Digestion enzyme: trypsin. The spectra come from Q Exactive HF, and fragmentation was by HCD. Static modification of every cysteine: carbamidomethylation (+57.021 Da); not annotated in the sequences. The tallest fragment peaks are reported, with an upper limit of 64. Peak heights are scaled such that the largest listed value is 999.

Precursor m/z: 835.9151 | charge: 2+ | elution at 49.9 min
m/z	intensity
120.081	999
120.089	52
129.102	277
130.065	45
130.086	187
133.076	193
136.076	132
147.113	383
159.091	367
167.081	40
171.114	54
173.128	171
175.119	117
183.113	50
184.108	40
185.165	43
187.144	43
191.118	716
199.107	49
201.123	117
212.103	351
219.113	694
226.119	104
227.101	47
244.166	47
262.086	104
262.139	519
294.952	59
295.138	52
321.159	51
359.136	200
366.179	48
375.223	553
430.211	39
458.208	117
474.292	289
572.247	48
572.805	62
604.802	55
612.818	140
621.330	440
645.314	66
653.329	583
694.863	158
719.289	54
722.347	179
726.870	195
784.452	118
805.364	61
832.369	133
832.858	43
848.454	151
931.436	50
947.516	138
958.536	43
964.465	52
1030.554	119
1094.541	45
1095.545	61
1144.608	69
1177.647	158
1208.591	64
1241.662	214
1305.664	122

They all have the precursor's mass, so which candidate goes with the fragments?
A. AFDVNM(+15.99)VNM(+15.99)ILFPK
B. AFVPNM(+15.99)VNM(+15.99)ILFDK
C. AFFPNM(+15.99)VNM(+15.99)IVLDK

The answer is AFFPNM(+15.99)VNM(+15.99)IVLDK, option C. b and y ions that find a matching peak: 4 for A, 4 for B and 14 for C.

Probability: 0.99
Peak annotations:
| m/z | ion |
|---|---|
| 120.081 | immonium F |
| 129.102 | y1-H2O |
| 130.086 | y1-NH3 |
| 147.113 | y1 |
| 184.108 | int(PN-CO) |
| 191.118 | a2 |
| 212.103 | int(PN) |
| 219.113 | b2 |
| 262.086 | int(NM(+15.99)) |
| 262.139 | y2 |
| 359.136 | int(PNM(+15.99)) |
| 366.179 | b3 |
| 375.223 | y3 |
| 458.208 | int(PNM(+15.99)V) |
| 474.292 | y4 |
| 572.247 | int(PNM(+15.99)VN) |
| 572.805 | y10-CH4SO++ |
| 604.802 | y10++ |
| 621.330 | y11-CH4SO++ |
| 653.329 | y11++ |
| 694.863 | y12-CH4SO++ |
| 719.289 | int(PNM(+15.99)VNM(+15.99)) |
| 726.870 | y12++ |
| 784.452 | y7-CH4SO |
| 805.364 | b7-H2O |
| 848.454 | y7 |
| 947.516 | y8 |
| 1030.554 | y9-CH4SO |
| 1094.541 | y9 |
| 1095.545 | y9 13C |
| 1144.608 | y10-CH4SO |
| 1208.591 | y10 |
| 1241.662 | y11-CH4SO |
| 1305.664 | y11 |